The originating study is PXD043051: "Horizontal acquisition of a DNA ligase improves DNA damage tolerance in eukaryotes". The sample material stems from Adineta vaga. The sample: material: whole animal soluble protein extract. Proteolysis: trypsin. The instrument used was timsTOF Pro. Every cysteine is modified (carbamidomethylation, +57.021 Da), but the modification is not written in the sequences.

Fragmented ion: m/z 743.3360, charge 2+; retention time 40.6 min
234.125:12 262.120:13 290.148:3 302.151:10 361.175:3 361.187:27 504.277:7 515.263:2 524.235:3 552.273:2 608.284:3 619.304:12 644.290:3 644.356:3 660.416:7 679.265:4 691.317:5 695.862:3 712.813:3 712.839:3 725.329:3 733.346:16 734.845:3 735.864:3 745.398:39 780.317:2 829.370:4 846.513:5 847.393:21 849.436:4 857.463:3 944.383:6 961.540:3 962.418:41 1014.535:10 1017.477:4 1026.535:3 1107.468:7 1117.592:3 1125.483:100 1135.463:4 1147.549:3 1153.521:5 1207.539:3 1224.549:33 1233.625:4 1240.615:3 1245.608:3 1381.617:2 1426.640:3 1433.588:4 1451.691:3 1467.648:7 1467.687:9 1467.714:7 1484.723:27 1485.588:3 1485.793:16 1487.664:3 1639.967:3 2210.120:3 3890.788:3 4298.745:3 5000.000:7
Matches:
* NFVYDNNDTLDR | 0.99
Calculated mass: 1484.6532 Da | Precursor error: +2.9 ppm | Share of listed intensity explained: 52% | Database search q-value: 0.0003 | Neutral mass: 1484.657 Da | Residues the ladder does not order: N1-F2, T9-L10, D11-R12
Peak labels:
- 234.125: a2
- 262.120: b2
- 290.148: y2
- 361.187: b3
- 504.277: y4
- 619.304: y5
- 733.346: y6
- 829.370: y7-H2O
- 847.393: y7
- 962.418: y8
- 1107.468: y9-H2O
- 1125.483: y9
- 1224.549: y10